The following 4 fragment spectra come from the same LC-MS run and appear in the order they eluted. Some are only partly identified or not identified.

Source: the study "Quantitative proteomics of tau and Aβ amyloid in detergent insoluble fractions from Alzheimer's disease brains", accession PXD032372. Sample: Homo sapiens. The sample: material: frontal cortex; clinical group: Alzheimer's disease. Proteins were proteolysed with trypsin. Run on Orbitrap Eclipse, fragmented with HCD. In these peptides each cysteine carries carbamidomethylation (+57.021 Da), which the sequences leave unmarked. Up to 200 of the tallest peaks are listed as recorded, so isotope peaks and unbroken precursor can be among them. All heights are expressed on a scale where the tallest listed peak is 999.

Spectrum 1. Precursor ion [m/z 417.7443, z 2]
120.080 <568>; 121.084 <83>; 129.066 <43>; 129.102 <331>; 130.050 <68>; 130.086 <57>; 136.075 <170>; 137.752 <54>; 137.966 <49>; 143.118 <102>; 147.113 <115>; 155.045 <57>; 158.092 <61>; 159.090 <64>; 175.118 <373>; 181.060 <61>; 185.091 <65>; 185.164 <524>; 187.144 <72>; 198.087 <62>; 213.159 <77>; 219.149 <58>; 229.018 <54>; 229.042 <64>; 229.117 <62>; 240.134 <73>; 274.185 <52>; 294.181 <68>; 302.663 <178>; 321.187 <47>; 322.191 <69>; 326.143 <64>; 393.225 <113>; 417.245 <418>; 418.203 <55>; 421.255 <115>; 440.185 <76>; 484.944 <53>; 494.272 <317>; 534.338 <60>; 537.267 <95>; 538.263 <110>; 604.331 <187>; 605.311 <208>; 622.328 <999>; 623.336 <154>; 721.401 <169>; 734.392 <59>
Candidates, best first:
  LVQTAFR: 95%
Peaks accounted for: 622.328: y5, 120.080: imm F, 185.164: a2, 175.118: y1, 494.272: y4, 605.311: y5-NH3, 604.331: y5-H2O, 302.663: y5-H2O^2, 721.401: y6, 623.336: y5 isotope, 393.225: y3, 121.084: imm F isotope, 213.159: b2, 322.191: y2, 158.092: y1-NH3

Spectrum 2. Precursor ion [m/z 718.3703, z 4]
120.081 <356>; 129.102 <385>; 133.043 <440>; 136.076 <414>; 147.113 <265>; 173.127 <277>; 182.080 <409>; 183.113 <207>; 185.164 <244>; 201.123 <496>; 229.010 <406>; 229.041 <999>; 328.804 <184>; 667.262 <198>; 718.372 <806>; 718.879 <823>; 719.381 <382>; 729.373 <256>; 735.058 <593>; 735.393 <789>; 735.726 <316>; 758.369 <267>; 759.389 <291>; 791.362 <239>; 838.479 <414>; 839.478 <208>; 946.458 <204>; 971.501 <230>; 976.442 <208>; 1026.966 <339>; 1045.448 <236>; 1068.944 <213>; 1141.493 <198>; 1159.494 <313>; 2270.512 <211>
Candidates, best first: none found

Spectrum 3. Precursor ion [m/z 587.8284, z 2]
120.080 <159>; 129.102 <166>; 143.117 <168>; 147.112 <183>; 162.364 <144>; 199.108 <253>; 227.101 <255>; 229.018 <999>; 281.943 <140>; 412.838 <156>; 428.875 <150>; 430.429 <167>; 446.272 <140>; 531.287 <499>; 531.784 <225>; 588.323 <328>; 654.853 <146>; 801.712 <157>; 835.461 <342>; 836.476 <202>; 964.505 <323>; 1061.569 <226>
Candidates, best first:
  IPEFELLWK: 95%
Peaks accounted for: 531.287: y8^2, 835.461: y6, 964.505: y7, 1061.569: y8, 531.784: y8^2 isotope, 147.112: y1, 129.102: y1-H2O, 120.080: imm F, 446.272: y3

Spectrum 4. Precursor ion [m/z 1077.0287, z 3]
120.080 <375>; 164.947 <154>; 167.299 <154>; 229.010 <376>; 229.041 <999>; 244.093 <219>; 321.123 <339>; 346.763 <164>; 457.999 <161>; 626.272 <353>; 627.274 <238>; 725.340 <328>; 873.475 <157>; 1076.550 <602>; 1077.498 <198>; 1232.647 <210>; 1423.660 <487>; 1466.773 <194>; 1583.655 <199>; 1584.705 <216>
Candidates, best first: no peptide assigned